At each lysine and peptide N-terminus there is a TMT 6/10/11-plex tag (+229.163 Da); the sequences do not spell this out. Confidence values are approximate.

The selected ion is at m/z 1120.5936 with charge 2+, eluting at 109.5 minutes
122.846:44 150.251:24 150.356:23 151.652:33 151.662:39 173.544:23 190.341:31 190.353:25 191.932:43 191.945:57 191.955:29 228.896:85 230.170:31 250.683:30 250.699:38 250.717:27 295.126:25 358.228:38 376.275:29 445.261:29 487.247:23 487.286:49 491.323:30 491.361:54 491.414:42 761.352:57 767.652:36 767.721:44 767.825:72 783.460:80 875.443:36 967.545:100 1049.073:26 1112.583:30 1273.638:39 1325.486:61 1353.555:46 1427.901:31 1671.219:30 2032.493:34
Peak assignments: 967.545 -> y6; 783.460 -> y4; 1273.638 -> b10; 358.228 -> b1; 875.443 -> b6; 230.170 -> tag ion; 376.275 -> y1; 445.261 -> b2
Potential peptides:
* QSPFADAQAQPSPYFK (prob. 0.90)
Chemical formula: C98[13C]8H156N22[15N]2O29
Calculated mass: 2239.1679 Da
Backbone bonds with an ion: 6 of 15
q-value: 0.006
Protein: Beta-ketoacyl-[acyl-carrier-protein] synthase III (fabH, A0A7Y7QEP6)
Specificity: one end was not made by the enzyme
Residues the ladder does not order: P3-D6, A7-Q10, P11-S12, P13-F15

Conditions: The sample was prepared from Lacticaseibacillus rhamnosus. Conditions of this sample: strain: BS-Pro-8 (KCTC 15876BP); material: bacterial vesicles (extracellular vesicles and cell-derived vesicles, pooled); method: TMT 6-plex, nano-LC C18, Orbitrap Exploris 480; tmt channels: extracellular vesicles and cell-derived vesicles. The peptides result from digestion with trypsin. Peptide fragmentation: HCD.